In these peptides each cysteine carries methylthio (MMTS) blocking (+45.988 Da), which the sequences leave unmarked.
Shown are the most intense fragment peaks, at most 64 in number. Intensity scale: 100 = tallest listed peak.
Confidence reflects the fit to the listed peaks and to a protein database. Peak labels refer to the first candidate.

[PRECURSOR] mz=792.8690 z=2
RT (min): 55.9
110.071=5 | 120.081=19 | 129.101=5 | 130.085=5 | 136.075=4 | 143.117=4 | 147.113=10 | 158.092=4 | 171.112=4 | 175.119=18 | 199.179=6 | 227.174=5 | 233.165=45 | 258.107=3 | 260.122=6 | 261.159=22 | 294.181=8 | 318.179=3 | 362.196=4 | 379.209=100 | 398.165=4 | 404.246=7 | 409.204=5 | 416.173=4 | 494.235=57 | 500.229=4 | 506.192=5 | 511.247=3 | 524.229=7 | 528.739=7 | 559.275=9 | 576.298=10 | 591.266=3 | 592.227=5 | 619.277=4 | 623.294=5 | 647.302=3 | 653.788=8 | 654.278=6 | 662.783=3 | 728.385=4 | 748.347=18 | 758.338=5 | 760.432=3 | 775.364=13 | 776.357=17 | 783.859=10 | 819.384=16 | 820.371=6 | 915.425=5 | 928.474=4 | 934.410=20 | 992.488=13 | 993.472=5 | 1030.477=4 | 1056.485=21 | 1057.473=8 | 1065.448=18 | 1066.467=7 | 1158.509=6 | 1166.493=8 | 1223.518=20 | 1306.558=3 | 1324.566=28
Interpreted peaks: {"147.113": "y1", "404.246": "y4", "576.298": "y6", "748.347": "y8", "819.384": "y9", "934.410": "y10", "1065.448": "y11", "1166.493": "y12", "1223.518": "y13", "1324.566": "y14", "662.783": "y14(2+)", "261.159": "b2", "129.101": "y1-H2O", "130.085": "y1-NH3", "559.275": "y6-NH3", "524.229": "y11-H2O(2+)", "1306.558": "y14-H2O", "653.788": "y14-H2O(2+)", "654.278": "y14-NH3(2+)", "233.165": "a2", "783.859": "precursor-H2O(2+)", "143.117": "AV-CO internal", "171.112": "AV internal", "260.122": "TGT internal", "120.081": "Imm-F"}
Putative IDs: {"FITGTMDAGDGDSAVK": "99%"}
Mods: none | Formula: C66H105N17O26S | Calculated mass: 1583.7137 Da | Precursor mass error: +6.1 ppm | Bond coverage: 10 of 15 | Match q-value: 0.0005 | Source protein: Golgin B1 (Golgb1, G3V6A8) | Position in protein: 1115-1130 | Taxon: Rattus norvegicus | Observed mass: 1583.723 Da | Order not fixed by the main ion series: F1-I2, G9-D10, G11-D12, S13-V15

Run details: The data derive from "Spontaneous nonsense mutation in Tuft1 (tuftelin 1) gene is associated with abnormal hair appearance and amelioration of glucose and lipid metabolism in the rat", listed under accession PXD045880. Source organism: Rattus norvegicus. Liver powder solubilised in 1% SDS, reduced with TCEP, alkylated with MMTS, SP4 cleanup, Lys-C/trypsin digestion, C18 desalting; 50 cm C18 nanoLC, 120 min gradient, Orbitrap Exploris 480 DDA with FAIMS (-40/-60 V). Conditions of this sample: strain: BXH6 recombinant inbred; material: liver; genotype: wild type. Proteins were cut into peptides with trypsin. Measured on Orbitrap Exploris 480 (HCD).